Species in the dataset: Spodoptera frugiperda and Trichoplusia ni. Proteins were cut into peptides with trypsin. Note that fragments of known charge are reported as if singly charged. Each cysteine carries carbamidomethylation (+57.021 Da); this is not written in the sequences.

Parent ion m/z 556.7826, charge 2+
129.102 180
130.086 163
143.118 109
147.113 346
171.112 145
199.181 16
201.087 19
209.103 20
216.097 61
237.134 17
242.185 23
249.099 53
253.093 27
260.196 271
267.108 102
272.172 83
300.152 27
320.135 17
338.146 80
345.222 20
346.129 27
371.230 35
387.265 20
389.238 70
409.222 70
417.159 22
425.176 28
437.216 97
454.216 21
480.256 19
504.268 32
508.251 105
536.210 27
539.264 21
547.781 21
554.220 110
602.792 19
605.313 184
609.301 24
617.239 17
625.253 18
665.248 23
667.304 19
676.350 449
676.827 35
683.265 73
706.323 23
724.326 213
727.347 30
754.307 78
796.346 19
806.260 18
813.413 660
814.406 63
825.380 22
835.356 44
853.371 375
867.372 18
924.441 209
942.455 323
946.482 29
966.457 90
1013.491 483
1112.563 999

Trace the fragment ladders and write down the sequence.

The precursor, m/z 556.7826 with charge state 2+, has neutral mass 1111.551 Da.

y-ion series, C-terminus onward, starting at 19.018 (water plus a proton):
y1 147.113: +128.095 = K
y2 260.196: +113.083 = L/I
y3 389.238: +129.042 = E
y4 504.268: +115.030 = D
y5 605.313: +101.045 = T
y6 676.350: +71.037 = A
y7 813.413: +137.063 = H
y8 942.455: +129.042 = E
y9 1013.491: +71.036 = A
From the last y ion up to MH+: 99.07 = V

In the b series, reading runs from the N-terminus and begins at a proton (1.007):
b2 171.112: +170.105 = tentatively A + V, or G + L/I, order unknown
b3 300.152: +129.040 = E
b4 437.216: +137.064 = H
b5 508.251: +71.035 = A
b6 609.301: +101.050 = T
b7 724.326: +115.025 = D
b8 853.371: +129.045 = E
b9 966.457: +113.086 = L/I
Last b ion to MH+ minus water: 128.09 = K

So the match is VAEHATDELK, and its mass works out to 1111.551 Da. Telling L from I takes more than these masses.

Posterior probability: 0.99
Fragment assignments: precursor at 1112.56 | y7 at 813.41 | y9 at 1013.49 | y6 at 676.35 | b8 at 853.37 | y1 at 147.11 | y8 at 942.46 | y2 at 260.20 | b7 at 724.33 | y8-H2O at 924.44 | y5 at 605.31 | y1-H2O at 129.10 | y1-NH3 at 130.09 | b2 at 171.11 | a2 at 143.12 | b5 at 508.25 | internal-EH at 267.11 | b4 at 437.22 | b9 at 966.46 | internal-AEH at 338.15 | a4 at 409.22 | y3 at 389.24 | internal-EH-H2O at 249.10 | b8-H2O at 835.36 | y3-H2O at 371.23 | y4 at 504.27 | internal-HATD at 425.18 | b3 at 300.15 | b6 at 609.30 | y2-H2O at 242.19 | b7-H2O at 706.32 | a8 at 825.38 | precursor-H2O(2+) at 547.78 | internal-HA at 209.10 | a5 at 480.26 | internal-AE at 201.09 | internal-AEH-H2O at 320.14